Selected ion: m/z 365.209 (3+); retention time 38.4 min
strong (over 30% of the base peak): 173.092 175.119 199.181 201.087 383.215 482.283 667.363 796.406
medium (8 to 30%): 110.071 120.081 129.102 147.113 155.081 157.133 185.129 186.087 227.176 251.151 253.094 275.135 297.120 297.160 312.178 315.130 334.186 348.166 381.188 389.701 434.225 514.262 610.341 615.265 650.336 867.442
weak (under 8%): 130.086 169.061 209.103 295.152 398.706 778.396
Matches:
1) ILAEGQVAHR: 0.99
Molecular formula: C47H80N16O14 | Cleavages seen: 8 of 9 | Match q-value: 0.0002 | Order not shown by the fragments: none
Ion assignments: 110.071 (H immonium) | 157.133 (int(LA-CO)) | 173.092 (int(AE-CO)) | 175.119 (y1+) | 185.129 (int(LA)) | 186.087 (int(GQ)) | 199.181 (a2+) | 201.087 (int(AE)) | 209.103 (int(AH)) | 227.176 (b2+) | 295.152 (y2-NH3+) | 297.120 (int(EGQ-H2O)) | 297.160 (y5-NH3++) | 312.178 (y2+) | 315.130 (int(EGQ)) | 334.186 (y6++) | 383.215 (y3+) | 389.701 (y7-H2O++) | 398.706 (y7++) | 434.225 (y8++) | 482.283 (y4+) | 610.341 (y5+) | 650.336 (y6-NH3+) | 667.363 (y6+) | 778.396 (y7-H2O+) | 796.406 (y7+) | 867.442 (y8+)

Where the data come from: The peptides result from digestion with trypsin. Instrument and fragmentation method: Orbitrap Exploris 480, HCD.